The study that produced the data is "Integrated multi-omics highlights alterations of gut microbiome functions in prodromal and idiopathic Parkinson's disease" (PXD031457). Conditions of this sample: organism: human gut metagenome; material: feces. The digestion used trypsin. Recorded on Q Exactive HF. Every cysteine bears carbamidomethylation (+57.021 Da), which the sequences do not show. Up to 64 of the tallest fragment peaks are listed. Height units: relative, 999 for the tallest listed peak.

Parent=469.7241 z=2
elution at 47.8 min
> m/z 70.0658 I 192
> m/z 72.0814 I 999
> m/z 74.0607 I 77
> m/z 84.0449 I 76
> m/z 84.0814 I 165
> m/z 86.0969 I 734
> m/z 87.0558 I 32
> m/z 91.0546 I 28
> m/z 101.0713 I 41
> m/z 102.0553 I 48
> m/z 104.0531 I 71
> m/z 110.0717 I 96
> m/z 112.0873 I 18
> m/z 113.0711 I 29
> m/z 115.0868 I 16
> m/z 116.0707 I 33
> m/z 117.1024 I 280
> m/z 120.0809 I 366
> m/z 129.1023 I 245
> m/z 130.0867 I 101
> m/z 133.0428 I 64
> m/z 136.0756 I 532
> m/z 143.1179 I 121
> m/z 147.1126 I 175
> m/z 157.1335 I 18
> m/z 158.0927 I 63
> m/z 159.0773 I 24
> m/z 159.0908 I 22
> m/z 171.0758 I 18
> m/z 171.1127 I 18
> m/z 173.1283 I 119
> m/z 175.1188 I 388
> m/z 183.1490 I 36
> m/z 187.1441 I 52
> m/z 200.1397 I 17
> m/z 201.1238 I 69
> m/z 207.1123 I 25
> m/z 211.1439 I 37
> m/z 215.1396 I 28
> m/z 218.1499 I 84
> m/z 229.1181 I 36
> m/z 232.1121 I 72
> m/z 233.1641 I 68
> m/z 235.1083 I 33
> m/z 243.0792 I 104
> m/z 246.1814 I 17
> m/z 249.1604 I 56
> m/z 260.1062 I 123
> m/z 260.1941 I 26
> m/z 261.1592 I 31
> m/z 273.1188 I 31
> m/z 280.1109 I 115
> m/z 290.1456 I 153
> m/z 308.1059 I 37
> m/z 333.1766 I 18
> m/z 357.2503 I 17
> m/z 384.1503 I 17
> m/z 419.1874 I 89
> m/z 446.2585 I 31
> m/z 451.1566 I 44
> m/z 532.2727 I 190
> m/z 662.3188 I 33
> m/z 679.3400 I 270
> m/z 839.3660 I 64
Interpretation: VCFIEDR
Probability correct: 0.99
Formula: C40H63N11O13S | Precursor error: +1.0 ppm | Share of listed intensity explained: 56% | Stretches of unproven order: none
Fragment matches:
72.0814 imm. V
84.0449 imm. E-H2O
86.0969 imm. L/I
102.0553 imm. E
112.0873 imm. R-NH3
120.0809 imm. F
133.0428 imm. C(cam)
158.0927 y1-NH3
175.1188 y1
232.1121 a2
233.1641 internal FI-CO
260.1062 b2
261.1592 internal FI
273.1188 y2-NH3
280.1109 internal CF-CO
290.1456 y2
308.1059 internal CF
419.1874 y3
532.2727 y4
662.3188 y5-NH3
679.3400 y5
839.3660 y6